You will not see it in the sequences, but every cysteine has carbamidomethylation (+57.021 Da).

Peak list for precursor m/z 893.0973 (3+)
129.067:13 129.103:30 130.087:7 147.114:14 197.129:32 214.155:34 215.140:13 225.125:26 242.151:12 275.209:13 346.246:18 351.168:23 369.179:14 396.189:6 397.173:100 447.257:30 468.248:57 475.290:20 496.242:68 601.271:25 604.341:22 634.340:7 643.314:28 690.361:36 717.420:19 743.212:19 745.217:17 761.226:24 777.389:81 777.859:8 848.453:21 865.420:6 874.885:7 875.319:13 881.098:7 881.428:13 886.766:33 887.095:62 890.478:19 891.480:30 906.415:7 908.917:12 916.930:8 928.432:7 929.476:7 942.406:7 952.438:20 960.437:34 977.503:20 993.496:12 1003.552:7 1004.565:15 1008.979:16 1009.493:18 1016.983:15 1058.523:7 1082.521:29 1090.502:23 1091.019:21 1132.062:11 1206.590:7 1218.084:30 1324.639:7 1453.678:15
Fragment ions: 147.114: y1 +K, 275.209: y2 +K, 346.246: y3 +A, 475.290: y4 +E, 604.341: y5 +E, 717.420: y6 +L, 848.453: y7 +M, 977.503: y8 +E, 1206.590: y10 +TQ, 908.917: y15^2, 952.438: y16^2 +S, 1008.979: y17^2 +I, 1082.521: y18^2 +F, 1132.062: y19^2 +V, 1218.084: y21^2 +GD, 129.103: y1-H2O, 130.087: y1-NH3, 225.125: b2-H2O, 397.173: b4-H2O, 496.242: b5-H2O, 643.314: b6-H2O, 1324.639: b12-H2O, 1453.678: b13-H2O, 777.859: b14-H2O^2, 906.415: b16-H2O^2, 215.140: a2, 887.095: precursor-H2O^3
Proposed peptide: Q(deam)IGDVFISHSQEETQEMLEEAKK (80%) or QIGDVFISHSQEETQEMLEEAKK as its M+1 isotope (20%)
Protein's organism: Homo sapiens

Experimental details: The sample was taken from Homo sapiens. Peptides were fragmented with HCD.